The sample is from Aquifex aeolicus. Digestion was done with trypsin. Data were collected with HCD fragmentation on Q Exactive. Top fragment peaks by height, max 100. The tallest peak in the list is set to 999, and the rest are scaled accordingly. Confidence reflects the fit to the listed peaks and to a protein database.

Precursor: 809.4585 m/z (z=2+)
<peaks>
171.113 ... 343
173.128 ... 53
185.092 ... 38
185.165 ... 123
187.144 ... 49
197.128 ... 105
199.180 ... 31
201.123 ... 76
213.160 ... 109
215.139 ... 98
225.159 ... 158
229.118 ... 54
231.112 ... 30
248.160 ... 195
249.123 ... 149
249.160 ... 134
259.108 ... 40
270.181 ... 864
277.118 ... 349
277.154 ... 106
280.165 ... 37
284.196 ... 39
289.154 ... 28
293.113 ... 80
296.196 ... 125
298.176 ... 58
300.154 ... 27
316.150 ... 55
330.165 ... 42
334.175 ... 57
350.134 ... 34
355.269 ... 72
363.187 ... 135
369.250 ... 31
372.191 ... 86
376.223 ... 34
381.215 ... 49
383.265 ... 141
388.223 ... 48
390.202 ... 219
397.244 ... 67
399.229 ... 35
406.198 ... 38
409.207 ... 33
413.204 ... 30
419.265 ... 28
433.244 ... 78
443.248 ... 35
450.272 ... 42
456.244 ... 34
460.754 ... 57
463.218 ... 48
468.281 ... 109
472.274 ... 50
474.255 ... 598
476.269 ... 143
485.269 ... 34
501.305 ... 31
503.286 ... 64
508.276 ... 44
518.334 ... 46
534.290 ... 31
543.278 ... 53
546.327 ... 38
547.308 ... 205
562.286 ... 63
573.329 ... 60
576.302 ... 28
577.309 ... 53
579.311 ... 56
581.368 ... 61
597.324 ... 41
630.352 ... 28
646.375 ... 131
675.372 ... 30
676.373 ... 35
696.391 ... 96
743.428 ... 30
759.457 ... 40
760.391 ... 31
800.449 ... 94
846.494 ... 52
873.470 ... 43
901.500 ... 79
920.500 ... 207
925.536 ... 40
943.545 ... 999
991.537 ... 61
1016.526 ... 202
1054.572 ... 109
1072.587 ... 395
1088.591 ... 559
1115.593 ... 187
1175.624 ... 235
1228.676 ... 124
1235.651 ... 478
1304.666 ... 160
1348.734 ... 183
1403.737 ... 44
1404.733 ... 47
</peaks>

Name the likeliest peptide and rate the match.
#1 GIVLYEPSIVAIDTK [very strong]

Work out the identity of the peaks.
b2 171.113 | internal-SI-CO 173.128 | internal-PS 185.092 | internal-IV-CO 185.165 | internal-SI 201.123 | internal-IV 213.160 | internal-ID 229.118 | y2 248.160 | internal-LY-CO 249.160 | b3 270.181 | internal-LY 277.154 | internal-PSI-H2O 280.165 | internal-IVA 284.196 | internal-YE 293.113 | internal-PSI 298.176 | internal-AID 300.154 | internal-IDT 330.165 | a4 355.269 | y3 363.187 | internal-VLY 376.223 | b4 383.265 | internal-PSIV 397.244 | internal-LYE 406.198 | internal-PSIVA 468.281 | y9^2 472.274 | y4 476.269 | a5 518.334 | b5 546.327 | y5 547.308 | internal-PSIVAI 581.368 | y6 646.375 | b6 675.372 | y7 759.457 | precursor-H2O^2 800.449 | y8 846.494 | y9-H2O 925.536 | y9 943.545 | y10-H2O 1054.572 | y10 1072.587 | y11 1235.651 | y12 1348.734
Likely co-fragmented peptide: EFIIVDTGGLVPETK [z=2] - b2 277.118 | b3 390.202 | y4 474.255 | b4 503.286 | y7 743.428 | y9 901.500 | y10 1016.526 | y11 1115.593 | y12 1228.676